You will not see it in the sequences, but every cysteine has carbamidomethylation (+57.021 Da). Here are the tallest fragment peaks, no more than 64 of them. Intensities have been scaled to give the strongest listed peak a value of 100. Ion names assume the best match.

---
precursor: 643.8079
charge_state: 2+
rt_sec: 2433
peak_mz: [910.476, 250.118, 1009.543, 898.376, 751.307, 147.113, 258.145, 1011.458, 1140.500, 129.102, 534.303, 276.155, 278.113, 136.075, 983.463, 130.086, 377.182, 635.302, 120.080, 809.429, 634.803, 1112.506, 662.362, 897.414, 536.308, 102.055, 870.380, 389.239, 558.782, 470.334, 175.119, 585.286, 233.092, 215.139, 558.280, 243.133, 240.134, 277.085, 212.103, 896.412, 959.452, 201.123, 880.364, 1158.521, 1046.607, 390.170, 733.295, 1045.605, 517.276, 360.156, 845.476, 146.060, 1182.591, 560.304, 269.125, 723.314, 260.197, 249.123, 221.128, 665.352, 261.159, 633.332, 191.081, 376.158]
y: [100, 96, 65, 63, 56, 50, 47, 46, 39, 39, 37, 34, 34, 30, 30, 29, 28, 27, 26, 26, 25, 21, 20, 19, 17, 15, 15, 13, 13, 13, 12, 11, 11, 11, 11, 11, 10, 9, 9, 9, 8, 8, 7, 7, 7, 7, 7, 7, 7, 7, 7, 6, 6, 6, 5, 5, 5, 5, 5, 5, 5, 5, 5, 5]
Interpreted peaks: 147.11: y1 +K; 276.16: y2 +E; 389.24: y3 +L; 536.31: y4 +F; 665.35: y5 +E; 959.45: y7 +MY; 558.28: y8^2 +R; 751.31: b5; 376.16: b5^2; 898.38: b6 +F; 1011.46: b7 +L; 1140.50: b8 +E; 129.10: y1-H2O; 130.09: y1-NH3; 258.15: y2-H2O; 733.30: b5-H2O; 880.36: b6-H2O; 723.31: a5; 870.38: a6; 983.46: a7; 1112.51: a8; 634.80: precursor-H2O^2; 215.14: internal-LE-CO; 243.13: internal-LE; 261.16: internal-FL; 102.06: imm. E; 120.08: imm. F; 136.08: imm. Y; 558.78: y8^2 iso1; 635.30: precursor-H2O^2 iso1
Proposed peptides:
#1 [Acetyl]-ERMYEFLEK 30%
#2 none of these 70%
Precursor neutral mass: 1285.601 Da

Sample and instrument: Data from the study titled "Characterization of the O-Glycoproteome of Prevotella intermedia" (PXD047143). The analysed material came from Prevotella intermedia ATCC 25611 = DSM 20706. The proteins had been digested by trypsin. The spectra were recorded on Orbitrap Fusion Lumos.